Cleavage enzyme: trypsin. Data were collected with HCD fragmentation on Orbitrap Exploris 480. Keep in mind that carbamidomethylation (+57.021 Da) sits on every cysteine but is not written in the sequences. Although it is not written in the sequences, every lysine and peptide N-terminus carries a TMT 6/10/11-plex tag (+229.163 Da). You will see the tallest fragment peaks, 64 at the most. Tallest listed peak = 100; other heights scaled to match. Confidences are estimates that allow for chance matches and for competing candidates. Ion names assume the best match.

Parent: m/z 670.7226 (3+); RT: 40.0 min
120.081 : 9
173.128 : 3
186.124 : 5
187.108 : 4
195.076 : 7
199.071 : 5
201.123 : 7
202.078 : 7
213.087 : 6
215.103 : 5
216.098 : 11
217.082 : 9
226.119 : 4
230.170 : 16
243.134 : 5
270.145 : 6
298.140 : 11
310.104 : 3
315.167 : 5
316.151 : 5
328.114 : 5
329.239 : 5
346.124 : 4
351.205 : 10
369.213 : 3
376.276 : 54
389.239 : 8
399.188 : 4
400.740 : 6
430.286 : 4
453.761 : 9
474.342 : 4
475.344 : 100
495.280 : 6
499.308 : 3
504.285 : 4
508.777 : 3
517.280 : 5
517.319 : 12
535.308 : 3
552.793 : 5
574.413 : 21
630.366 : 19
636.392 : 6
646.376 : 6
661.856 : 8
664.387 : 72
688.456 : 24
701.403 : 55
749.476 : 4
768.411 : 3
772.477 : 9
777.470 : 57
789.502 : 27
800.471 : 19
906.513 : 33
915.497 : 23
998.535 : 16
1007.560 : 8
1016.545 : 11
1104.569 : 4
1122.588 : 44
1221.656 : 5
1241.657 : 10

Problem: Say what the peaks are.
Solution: y1 +K = 376.28, y2 +V = 475.34, y3 +V = 574.41, y4 +N = 688.46, y5 +T = 789.50, b1 +V = 329.24, b2 +T = 430.29, b3 +S = 517.32, b4 +F = 664.39, b5 +I = 777.47, b6 +E = 906.51, b7 +T = 1007.56, b8 +D = 1122.59, b9 +V = 1221.66, y5-NH3 = 772.48, b3-H2O = 499.31, b4-H2O = 646.38, b8-H2O = 1104.57, a4 = 636.39, a5 = 749.48, internal-VT-CO = 173.13, internal-DV-CO = 187.11, internal-TD-H2O = 199.07, internal-VT = 201.12, internal-DV = 215.10, internal-TN = 216.10, internal-TD = 217.08, internal-IE = 243.13, internal-TDV-H2O = 298.14, internal-VTN = 315.17, internal-TDV = 316.15, internal-ETD-H2O = 328.11, internal-ETD = 346.12, immonium F = 120.08, whole tag = 230.17

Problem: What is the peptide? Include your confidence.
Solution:
  VTSFIETDVTNVVK (prob. 0.99)